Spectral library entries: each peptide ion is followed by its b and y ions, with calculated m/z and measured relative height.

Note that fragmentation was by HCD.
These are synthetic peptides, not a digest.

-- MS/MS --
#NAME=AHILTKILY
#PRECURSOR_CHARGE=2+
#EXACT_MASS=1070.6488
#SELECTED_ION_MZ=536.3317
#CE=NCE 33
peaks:
182.081   12 y1
209.103   100 b2
295.165   18 y2
322.187   38 b3
332.711   1 b6^2
389.253   12 b7^2
408.249   1 y3
435.271   10 b4
445.795   8 b8^2
500.813   11 y8^2
637.392   5 y5
664.414   10 b6
750.476   7 y6
777.498   11 b7
863.560   7 y7
890.582   2 b8

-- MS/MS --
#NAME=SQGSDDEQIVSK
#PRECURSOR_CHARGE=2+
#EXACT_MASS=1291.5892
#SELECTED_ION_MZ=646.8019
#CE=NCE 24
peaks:
147.113   8 y1
216.098   96 b2
234.145   37 y2
273.119   14 b3
333.213   25 y3
360.151   6 b4
446.297   10 y4
475.178   3 b5
539.257   3 y10^2
574.356   6 y5
603.286   13 y11^2
703.398   5 y6
818.425   10 y7
847.306   3 b8
933.452   13 y8
960.391   7 b9
1020.484   14 y9
1059.459   9 b10
1077.506   100 y10

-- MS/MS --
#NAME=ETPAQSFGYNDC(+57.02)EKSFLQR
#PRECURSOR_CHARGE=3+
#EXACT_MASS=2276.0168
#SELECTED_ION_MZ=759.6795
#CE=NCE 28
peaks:
175.119   20 y1
231.098   60 b2
534.269   13 y8^2
650.362   18 y5
758.846   31 y12^2
761.346   100 b7
832.380   34 y13^2
875.896   85 y14^2
939.926   35 y15^2
975.444   34 y16^2
1023.971   45 y17^2

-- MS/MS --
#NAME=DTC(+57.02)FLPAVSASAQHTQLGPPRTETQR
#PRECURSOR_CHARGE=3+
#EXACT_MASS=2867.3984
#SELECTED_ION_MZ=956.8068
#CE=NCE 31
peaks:
175.119   3 y1
217.082   2 b2
377.113   16 b3
404.225   1 y3
524.181   9 b4
637.265   4 b5
641.847   1 y11^2
760.900   2 y13^2
824.929   1 y14^2
860.448   2 y15^2
903.964   5 y16^2
939.482   4 y17^2
982.998   14 y18^2
1032.533   6 y19^2
1068.051   5 y20^2
1116.578   100 y21^2
1118.052   8 b21^2
1173.120   10 y22^2
1246.654   5 y23^2
1326.669   1 y24^2

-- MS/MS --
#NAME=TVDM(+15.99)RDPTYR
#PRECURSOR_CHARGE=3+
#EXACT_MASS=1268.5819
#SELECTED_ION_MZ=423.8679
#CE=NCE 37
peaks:
175.119   27 y1
201.123   7 b2
268.645   2 y4^2
310.147   1 b5^2
316.150   1 b3
326.158   1 y5^2
338.182   7 y2
404.209   5 y6^2
416.187   1 b7^2
439.230   5 y3
477.727   9 y7^2
535.240   6 y8^2
536.283   100 y4
584.774   1 y9^2
651.310   9 y5
831.367   2 b7

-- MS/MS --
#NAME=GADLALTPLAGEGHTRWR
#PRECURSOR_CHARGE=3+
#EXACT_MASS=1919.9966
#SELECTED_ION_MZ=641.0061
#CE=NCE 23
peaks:
129.066   4 b2
175.119   1 y1
244.093   21 b3
357.177   15 b4
428.214   19 b5
499.749   1 y8^2
541.298   9 b6
640.336   52 y11^2
642.346   5 b7
690.860   64 y12^2
747.402   100 y13^2
782.921   93 y14^2
812.427   1 y6
839.463   13 y15^2
896.976   12 y16^2

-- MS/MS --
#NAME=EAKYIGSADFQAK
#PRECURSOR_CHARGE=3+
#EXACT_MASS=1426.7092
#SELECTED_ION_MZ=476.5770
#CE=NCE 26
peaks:
147.113   9 y1
201.087   2 b2
218.150   10 y2
247.142   4 y4^2
304.656   4 y5^2
329.182   8 b3
340.174   11 y6^2
346.208   10 y3
375.195   1 b7^2
383.690   10 y7^2
412.201   4 y8^2
468.227   2 b9^2
492.245   4 b4
493.277   46 y4
605.329   6 b5
608.304   100 y5
614.322   7 y11^2
641.309   2 b12^2
649.841   3 y12^2
662.351   5 b6
679.341   41 y6
749.383   6 b7
766.373   18 y7
820.420   2 b8
823.394   20 y8

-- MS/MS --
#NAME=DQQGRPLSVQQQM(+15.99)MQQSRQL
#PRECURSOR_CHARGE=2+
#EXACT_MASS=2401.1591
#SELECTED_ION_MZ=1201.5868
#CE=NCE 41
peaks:
244.093   81 b2
260.160   17 y2
372.151   25 b3
416.262   27 y3
429.173   13 b4
503.294   23 y4
585.274   100 b5
631.352   15 y5
682.327   8 b6
759.411   23 y6
795.411   17 b7
882.443   14 b8
981.511   29 b9
1109.570   29 b10
1365.687   15 b12

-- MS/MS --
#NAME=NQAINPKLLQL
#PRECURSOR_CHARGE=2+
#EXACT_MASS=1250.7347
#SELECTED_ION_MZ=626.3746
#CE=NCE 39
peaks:
132.102   9 y1
243.109   100 b2
260.160   9 y2
314.146   63 b3
373.245   3 y3
427.230   7 b4
486.329   1 y4
541.273   4 b5
614.424   4 y5
711.476   23 y6
766.421   1 b7
825.519   4 y7
879.505   4 b8
938.603   2 y8
992.589   2 b9
1009.640   3 y9

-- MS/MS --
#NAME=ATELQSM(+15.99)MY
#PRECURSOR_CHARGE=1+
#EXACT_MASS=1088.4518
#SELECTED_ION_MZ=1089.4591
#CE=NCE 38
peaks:
173.092   53 b2
182.081   8 y1
302.135   100 b3
313.122   32 y2
415.219   33 b4
460.157   12 y3
543.277   5 b5
630.309   6 b6

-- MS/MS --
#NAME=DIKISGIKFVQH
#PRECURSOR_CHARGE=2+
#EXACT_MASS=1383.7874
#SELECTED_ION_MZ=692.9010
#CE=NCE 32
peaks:
156.077   100 y1
229.118   8 b2
284.135   9 y2
357.213   12 b3
383.204   9 y3
458.256   4 y8^2
470.297   31 b4
514.798   7 y9^2
530.272   14 y4
557.329   6 b5
578.846   48 y10^2
614.351   3 b6
615.366   1 b11^2
635.388   14 y11^2
658.367   13 y5
727.435   5 b7
771.451   3 y6
828.473   15 y7
855.530   3 b8
915.505   48 y8
1002.598   4 b9
1028.589   27 y9
1101.667   6 b10
1156.684   4 y10
1229.725   13 b11